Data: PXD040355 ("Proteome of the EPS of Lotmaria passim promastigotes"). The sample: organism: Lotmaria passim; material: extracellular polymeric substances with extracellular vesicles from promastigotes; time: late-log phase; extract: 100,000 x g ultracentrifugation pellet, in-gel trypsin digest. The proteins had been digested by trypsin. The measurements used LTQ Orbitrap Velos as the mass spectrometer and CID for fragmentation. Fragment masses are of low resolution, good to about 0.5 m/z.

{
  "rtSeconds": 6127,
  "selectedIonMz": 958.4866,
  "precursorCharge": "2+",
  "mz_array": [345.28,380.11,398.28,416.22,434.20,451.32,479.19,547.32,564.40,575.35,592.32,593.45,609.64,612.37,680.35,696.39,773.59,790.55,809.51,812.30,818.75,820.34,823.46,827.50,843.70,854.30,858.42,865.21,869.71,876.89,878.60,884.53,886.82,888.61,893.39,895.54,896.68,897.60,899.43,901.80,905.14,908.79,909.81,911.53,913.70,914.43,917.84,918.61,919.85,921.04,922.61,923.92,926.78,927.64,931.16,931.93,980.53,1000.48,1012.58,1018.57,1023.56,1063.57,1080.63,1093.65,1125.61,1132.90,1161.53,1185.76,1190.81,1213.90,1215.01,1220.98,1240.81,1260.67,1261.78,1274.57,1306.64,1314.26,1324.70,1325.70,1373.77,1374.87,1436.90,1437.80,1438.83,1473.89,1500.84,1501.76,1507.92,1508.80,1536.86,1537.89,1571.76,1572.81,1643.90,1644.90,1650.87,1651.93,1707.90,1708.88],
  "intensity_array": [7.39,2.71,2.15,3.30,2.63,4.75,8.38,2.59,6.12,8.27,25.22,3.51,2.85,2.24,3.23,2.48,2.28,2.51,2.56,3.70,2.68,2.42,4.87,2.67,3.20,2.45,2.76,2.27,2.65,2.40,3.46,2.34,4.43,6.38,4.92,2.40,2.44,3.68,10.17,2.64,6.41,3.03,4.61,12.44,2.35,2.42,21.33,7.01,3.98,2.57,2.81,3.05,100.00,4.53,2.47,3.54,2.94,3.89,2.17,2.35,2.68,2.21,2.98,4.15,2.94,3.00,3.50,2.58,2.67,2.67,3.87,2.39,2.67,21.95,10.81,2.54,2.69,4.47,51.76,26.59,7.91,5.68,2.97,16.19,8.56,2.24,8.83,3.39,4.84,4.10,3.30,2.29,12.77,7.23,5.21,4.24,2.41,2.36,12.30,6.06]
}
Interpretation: HAGNVLPFQEFM(+15.99)IAPTK [99%]
Modifications: oxidation on M12; Mass error: -3.9 ppm; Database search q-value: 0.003; Neutral mass: 1914.959 Da; Stretches of unproven order: H1-A2, G3-N4, P7-F8, Q9-E10, F11-I13, P15-K17
Annotation:
| m/z | ion |
|---|---|
| 345.28 | y3+ |
| 380.11 | b4+ |
| 398.28 | y4-H2O+ |
| 416.22 | y4+ |
| 451.32 | a5+ |
| 479.19 | b5+ |
| 564.40 | a6+ |
| 575.35 | b6-NH3+ |
| 592.32 | b6+ |
| 593.45 | b6+ 13C |
| 823.46 | y7+ |
| 1063.57 | y9-NH3+ |
| 1080.63 | y9+ |
| 1093.65 | b10+ |
| 1306.64 | y11-H2O+ |
| 1324.70 | y11+ |
| 1325.70 | y11+ 13C |
| 1437.80 | y12+ |
| 1438.83 | y12+ 13C |
| 1500.84 | b13+ |
| 1501.76 | b13+ 13C |
| 1536.86 | y13+ |
| 1537.89 | y13+ 13C |
| 1571.76 | b14+ |
| 1572.81 | b14+ 13C |
| 1707.90 | y15+ |
| 1708.88 | y15+ 13C |